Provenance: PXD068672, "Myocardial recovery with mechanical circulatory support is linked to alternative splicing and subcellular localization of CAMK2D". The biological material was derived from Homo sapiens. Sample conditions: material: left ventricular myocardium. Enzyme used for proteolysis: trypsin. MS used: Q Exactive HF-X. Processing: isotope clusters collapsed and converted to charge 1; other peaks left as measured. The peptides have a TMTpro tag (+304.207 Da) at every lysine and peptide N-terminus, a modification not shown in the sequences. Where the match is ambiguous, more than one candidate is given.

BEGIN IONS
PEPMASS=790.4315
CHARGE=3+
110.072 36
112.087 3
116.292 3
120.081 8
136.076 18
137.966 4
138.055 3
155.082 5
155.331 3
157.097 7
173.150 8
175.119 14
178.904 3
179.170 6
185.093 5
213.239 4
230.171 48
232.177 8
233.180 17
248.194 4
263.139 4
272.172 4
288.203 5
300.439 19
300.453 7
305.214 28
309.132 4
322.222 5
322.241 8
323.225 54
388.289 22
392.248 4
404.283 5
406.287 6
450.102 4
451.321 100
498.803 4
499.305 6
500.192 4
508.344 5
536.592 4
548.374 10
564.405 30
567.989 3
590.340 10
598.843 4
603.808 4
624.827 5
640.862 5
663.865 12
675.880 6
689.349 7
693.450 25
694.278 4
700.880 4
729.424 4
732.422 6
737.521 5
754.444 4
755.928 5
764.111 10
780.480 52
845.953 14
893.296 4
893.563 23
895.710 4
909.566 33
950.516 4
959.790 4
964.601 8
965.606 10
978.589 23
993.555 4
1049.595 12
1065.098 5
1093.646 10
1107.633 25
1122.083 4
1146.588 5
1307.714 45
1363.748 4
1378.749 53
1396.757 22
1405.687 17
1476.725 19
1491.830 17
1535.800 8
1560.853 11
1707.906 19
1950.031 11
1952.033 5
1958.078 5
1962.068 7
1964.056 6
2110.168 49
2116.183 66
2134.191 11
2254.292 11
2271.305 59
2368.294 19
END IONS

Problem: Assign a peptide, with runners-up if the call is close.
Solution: KGDS(+79.97)EAEALSEIK
Match probability: 0.99

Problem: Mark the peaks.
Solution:
| m/z | ion |
|---|---|
| 305.214 | tag ion |
| 451.321 | y1 |
| 564.405 | y2 |
| 693.450 | y3 |
| 737.521 | b1 |
| 780.480 | y4 |
| 893.563 | y5 |
| 909.566 | b3 |
| 964.601 | y6 |
| 965.606 | y6 iso1 |
| 978.589 | b4-H3PO4 |
| 1093.646 | y7 |
| 1107.633 | b5-H3PO4 |
| 1307.714 | b7-H3PO4 |
| 1378.749 | b8-H3PO4 |
| 1405.687 | b7 |
| 1476.725 | b8 |
| 1491.830 | b9-H3PO4 |
| 1707.906 | b11-H3PO4 |